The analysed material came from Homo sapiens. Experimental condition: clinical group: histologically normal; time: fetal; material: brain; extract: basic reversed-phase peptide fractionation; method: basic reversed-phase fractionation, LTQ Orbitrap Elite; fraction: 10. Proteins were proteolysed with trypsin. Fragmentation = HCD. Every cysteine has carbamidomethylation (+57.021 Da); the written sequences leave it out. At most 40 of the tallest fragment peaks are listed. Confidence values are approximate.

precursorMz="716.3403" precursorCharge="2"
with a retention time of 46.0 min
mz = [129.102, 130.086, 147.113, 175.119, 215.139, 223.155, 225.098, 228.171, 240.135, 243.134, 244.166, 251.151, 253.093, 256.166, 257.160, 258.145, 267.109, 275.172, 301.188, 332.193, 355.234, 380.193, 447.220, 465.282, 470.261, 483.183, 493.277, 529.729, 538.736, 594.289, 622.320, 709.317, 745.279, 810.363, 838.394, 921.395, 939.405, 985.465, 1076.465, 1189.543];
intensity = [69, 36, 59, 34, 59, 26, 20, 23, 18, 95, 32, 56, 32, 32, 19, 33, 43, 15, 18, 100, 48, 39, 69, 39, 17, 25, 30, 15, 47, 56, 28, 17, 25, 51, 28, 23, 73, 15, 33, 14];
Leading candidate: IELHETDFN(deam)GQK (99%)
Modified residues: deamidation on N9; Monoisotopic mass: 1430.6678 Da; Intensity explained: 80%; Bonds covered: 10 of 11; Order taken from the database: I1-E2
Matched peaks: [(129.102, "y1-18"), (130.086, "y1-17"), (147.113, "y1"), (215.139, "a2"), (223.155, "internal-LH-28"), (243.134, "b2"), (251.151, "internal-LH"), (257.160, "y2-18"), (258.145, "y2-17"), (267.109, "internal-HE"), (275.172, "y2"), (332.193, "y3"), (380.193, "internal-ELH"), (447.220, "y4"), (465.282, "a4"), (483.183, "internal-HETD"), (493.277, "b4"), (529.729, "y9-18^2"), (538.736, "y9^2"), (594.289, "y5"), (622.320, "b5"), (709.317, "y6"), (810.363, "y7"), (838.394, "b7"), (921.395, "y8-18"), (939.405, "y8"), (985.465, "b8"), (1076.465, "y9"), (1189.543, "y10")]